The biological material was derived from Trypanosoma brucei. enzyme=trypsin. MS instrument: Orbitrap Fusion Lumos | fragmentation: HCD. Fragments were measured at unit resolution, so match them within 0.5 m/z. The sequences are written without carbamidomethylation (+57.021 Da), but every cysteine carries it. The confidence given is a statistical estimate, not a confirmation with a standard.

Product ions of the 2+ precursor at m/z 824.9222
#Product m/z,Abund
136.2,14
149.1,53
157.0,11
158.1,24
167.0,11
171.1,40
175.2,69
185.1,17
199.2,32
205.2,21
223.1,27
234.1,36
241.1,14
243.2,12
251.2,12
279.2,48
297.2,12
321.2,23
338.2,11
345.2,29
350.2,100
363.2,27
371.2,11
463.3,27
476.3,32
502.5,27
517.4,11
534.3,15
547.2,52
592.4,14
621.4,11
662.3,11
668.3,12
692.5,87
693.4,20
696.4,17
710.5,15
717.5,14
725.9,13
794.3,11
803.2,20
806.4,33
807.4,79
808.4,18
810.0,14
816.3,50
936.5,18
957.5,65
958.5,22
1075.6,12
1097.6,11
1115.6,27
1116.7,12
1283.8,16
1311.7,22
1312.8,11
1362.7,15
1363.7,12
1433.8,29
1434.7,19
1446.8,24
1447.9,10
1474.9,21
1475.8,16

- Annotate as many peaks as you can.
  175.2 y1 +R, 338.2 y2 +Y, 534.3 y4 +PV, 621.4 y5 +S, 692.5 y6 +A, 807.4 y7 +D, 936.5 y8 +E, 547.2 y9++ +R, 725.9 y13++, 199.2 b2 +VV, 957.5 b9, 1115.6 b11 +AS, 1311.7 b13 +PV, 1474.9 b14 +Y, 158.1 y1-NH3, 321.2 y2-NH3, 517.4 y4-NH3, 1075.6 y9-NH3, 696.4 b7-NH3, 1097.6 b11-H2O, 171.1 a2, 816.3 precursor-H2O++, 136.2 immonium Y, 693.4 y6 13C, 808.4 y7 13C, 958.5 b9 13C, 1116.7 b11 13C, 1312.8 b13 13C, 1475.8 b14 13C

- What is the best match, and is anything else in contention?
  1. VVAGTEREDASPVYR, probability 99%

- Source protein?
  Fatty acyl CoA synthetase, putative (Tb10.70.4200, Q38BS1), residues 35 to 49.

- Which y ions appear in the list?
  y1, y2, y4, y5, y6, y7, y8, y9 and y13.

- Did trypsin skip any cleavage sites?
  1 (after R7).

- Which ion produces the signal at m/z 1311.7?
  At m/z 1311.7 the ion is b13, which denotes the first 13 residues (VVAGTEREDASPV), charge 1+.